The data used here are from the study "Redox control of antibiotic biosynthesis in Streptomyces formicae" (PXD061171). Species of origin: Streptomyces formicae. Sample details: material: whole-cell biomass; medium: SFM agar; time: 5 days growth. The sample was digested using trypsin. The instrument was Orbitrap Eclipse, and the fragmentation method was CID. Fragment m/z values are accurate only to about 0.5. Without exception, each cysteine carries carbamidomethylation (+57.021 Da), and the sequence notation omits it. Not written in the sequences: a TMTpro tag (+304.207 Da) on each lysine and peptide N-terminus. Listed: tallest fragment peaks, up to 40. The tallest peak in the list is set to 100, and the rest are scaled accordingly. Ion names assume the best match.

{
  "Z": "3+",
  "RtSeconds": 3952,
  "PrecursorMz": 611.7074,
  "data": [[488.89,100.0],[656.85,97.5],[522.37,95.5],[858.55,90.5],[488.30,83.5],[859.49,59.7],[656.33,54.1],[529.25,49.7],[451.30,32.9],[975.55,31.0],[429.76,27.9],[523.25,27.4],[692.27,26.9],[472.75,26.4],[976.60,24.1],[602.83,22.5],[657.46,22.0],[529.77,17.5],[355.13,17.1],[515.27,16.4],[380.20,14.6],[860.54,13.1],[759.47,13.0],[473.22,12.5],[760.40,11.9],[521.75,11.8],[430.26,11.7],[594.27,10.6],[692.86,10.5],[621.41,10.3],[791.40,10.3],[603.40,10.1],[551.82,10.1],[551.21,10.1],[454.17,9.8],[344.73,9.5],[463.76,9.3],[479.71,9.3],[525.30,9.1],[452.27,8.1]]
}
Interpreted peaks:
- 451.30: y1
- 522.37: y2
- 621.41: y3
- 975.55: y6
- 488.30: y6^2+
- 759.47: b6
- 380.20: b6^2+
- 858.55: b7
- 429.76: b7^2+
- 656.85: b11^2+
- 603.40: y3-H2O or a4
- 452.27: y1 isotope
- 523.25: y2 isotope
- 859.49: b7 isotope
- 976.60: y6 isotope
Peptide: AAAIGAVPEQVAK - 90%
Elemental formula: C70[13C]14H143N17[15N]4O23; Error: -0.7 ppm; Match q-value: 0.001; Protein: LrgA-associated membrane protein LrgB (KY5_2451c, A0A291Q6Y1); Location: 466-478; Organism: Streptomyces formicae; Order taken from the database: A1-A6, P8-Q10